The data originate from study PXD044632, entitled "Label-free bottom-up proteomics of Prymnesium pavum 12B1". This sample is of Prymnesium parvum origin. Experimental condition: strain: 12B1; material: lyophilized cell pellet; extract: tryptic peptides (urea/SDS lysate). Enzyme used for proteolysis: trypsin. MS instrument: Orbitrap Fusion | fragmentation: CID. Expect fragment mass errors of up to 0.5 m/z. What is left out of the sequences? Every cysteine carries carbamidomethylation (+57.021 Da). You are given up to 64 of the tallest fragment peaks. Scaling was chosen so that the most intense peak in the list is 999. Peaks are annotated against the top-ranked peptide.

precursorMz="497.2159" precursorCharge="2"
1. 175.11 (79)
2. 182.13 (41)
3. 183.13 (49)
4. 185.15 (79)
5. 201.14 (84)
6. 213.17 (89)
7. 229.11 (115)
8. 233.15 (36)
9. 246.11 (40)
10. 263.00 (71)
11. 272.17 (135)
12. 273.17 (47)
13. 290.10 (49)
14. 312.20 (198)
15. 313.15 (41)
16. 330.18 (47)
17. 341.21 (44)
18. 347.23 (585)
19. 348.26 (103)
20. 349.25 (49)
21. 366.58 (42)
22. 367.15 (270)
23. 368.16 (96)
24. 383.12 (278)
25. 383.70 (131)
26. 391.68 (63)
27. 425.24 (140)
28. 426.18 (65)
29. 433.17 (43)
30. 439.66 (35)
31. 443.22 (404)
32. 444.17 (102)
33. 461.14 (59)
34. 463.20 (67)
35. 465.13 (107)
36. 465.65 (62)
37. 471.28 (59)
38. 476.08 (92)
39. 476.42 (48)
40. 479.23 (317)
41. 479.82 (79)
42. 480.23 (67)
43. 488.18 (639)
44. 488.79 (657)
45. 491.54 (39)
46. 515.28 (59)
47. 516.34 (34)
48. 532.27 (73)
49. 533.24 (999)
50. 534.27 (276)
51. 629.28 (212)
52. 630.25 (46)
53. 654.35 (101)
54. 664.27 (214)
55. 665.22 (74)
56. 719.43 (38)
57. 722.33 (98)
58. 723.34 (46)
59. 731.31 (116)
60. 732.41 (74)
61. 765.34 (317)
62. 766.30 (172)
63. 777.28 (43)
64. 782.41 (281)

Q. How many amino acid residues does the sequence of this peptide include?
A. It contains 9 residues.

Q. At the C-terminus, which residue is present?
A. Arginine [R].

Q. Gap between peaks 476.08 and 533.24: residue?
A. The gap is 57.16, which matches glycine (G), residue mass 57.02.

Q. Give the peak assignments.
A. y1 = 175.11; a2 = 201.14; b2 = 229.11; y2-H2O = 272.17; y2 = 290.10; b3-H2O = 312.20; y3 = 347.23; y7++ = 383.12; b4-H2O = 443.22; b4-H2O isotope = 444.17; b4 = 461.14; y4 = 476.08; precursor-H2O++ = 488.18; y5-H2O = 515.28; y5 = 533.24; y5 isotope = 534.27; b6-H2O = 629.28; b6-H2O isotope = 630.25; y6 = 664.27; y6 isotope = 665.22; y7 = 765.34; y7 isotope = 766.30

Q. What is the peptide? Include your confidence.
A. {"EVTMGEGDR": "secure"}

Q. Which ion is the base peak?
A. Ion y5 is the peak at m/z 533.24: the last 5 residues (GEGDR), charge 1+.

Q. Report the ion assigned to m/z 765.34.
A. Peak at m/z 765.34, assigned y7: the last 7 residues (TMGEGDR), charge 1+.

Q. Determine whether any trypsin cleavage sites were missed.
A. None were missed.

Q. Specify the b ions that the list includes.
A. b2 and b4.